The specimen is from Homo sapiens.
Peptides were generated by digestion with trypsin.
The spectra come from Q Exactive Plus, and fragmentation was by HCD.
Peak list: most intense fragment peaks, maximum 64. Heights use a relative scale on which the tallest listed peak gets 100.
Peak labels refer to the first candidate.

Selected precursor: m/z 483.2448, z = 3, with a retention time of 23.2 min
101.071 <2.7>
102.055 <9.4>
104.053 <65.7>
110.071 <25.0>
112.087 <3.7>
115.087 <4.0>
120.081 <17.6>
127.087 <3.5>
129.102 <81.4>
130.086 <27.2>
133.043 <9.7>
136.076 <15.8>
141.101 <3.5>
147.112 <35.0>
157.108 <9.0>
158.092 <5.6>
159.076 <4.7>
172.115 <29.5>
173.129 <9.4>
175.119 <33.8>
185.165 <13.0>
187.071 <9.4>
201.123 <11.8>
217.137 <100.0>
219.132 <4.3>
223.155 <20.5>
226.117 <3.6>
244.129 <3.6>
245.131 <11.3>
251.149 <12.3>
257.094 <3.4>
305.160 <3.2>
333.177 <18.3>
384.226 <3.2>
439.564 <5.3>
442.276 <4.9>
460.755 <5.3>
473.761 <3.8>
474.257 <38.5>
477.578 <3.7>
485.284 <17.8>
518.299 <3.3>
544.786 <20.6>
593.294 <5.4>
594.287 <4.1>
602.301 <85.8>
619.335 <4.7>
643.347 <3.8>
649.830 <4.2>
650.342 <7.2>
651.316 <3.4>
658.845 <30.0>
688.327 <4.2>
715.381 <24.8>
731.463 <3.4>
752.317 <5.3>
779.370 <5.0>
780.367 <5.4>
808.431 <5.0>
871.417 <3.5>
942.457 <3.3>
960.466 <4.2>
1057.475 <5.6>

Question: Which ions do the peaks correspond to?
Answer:
- 147.112: y1 +K
- 333.177: y3 +GE
- 960.466: y8
- 544.786: y9(2+) +K
- 658.845: y11(2+) +ID
- 439.564: y11(3+)
- 245.131: b2 +MI
- 602.301: b5 +DKN
- 715.381: b6 +L
- 651.316: b11(2+)
- 129.102: y1-H2O
- 130.086: y1-NH3
- 942.457: y8-H2O
- 593.294: y10-H2O(2+)
- 649.830: y11-H2O(2+)
- 650.342: y11-NH3(2+)
- 217.137: a2
- 477.578: prec-NH3(3+)
- 159.076: internal-GE-CO
- 187.071: internal-GE
- 244.129: internal-DK
- 102.055: immonium E
- 104.053: immonium M
- 112.087: immonium R-NH3

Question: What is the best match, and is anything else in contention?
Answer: MIDKNLREDGEK, 0.99